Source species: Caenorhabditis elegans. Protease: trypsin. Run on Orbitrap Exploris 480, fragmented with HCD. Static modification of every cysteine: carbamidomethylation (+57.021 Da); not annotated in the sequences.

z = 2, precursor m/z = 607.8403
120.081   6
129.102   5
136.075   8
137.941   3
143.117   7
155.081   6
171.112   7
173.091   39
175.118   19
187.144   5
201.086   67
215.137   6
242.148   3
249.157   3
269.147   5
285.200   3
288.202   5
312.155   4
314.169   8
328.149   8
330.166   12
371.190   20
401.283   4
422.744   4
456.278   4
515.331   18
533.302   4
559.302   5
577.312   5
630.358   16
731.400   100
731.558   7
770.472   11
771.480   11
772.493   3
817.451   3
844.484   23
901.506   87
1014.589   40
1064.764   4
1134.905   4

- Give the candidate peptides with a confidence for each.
  AELGITDNLIR 99%

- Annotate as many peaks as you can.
  143.117 int LG-CO, 171.112 int LG, 173.091 a2, 175.118 y1, 187.144 int IT-CO, 201.086 b2, 215.137 int IT, 288.202 y2, 312.155 int ITD-H2O, 314.169 b3, 330.166 int ITD, 371.190 b4, 401.283 y3, 422.744 y7^2, 515.331 y4, 630.358 y5, 731.400 y6, 844.484 y7, 901.506 y8, 1014.589 y9

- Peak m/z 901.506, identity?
  The ion y8 accounts for m/z 901.506: the last 8 residues (GITDNLIR), charge 1+.

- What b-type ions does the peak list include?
  b2, b3 and b4.

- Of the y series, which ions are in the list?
  y1, y2, y3, y4, y5, y6, y7, y8 and y9.

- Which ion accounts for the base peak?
  The peak at m/z 731.400 is y6: the last 6 residues (TDNLIR), charge 1+.